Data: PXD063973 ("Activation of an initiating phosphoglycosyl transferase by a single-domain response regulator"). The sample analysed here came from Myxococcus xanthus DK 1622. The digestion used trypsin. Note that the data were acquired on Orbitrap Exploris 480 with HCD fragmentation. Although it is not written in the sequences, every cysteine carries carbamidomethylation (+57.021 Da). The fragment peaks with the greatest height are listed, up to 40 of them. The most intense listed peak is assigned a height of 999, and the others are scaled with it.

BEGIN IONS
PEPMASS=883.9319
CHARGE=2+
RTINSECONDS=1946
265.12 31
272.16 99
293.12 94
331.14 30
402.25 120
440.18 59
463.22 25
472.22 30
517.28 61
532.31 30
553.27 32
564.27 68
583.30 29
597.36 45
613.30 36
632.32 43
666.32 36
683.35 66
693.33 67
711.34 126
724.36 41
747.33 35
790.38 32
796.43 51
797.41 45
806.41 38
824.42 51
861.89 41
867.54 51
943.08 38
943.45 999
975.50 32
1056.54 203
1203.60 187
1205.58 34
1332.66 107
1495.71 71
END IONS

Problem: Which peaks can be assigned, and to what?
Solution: 402.25 (y3 +VRQ), 517.28 (y4 +D), 747.33 (y6 +DD), 943.45 (y8 +PV), 472.22 (y8(2+)), 1056.54 (y9 +L), 1203.60 (y10 +F), 1332.66 (y11 +E), 1495.71 (y12 +Y), 272.16 (b3 +TGI), 564.27 (b5 +YE), 711.34 (b6 +F), 824.42 (b7 +L), 463.22 (y8-H2O(2+)), 693.33 (b6-H2O), 806.41 (b7-H2O), 683.35 (a6), 796.43 (a7), 293.12 (int YE), 440.18 (int YEF), 553.27 (int IYEF)

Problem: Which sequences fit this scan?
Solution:
#1 TGIYEFLPVDDDVRQ: 99%

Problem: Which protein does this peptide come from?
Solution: protein-secreting ATPase (gspE, Q1D9E1), residues 542 to 556.

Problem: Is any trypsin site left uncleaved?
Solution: After R14; 1 in total.

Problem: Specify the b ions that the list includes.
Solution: b3, b5, b6 and b7.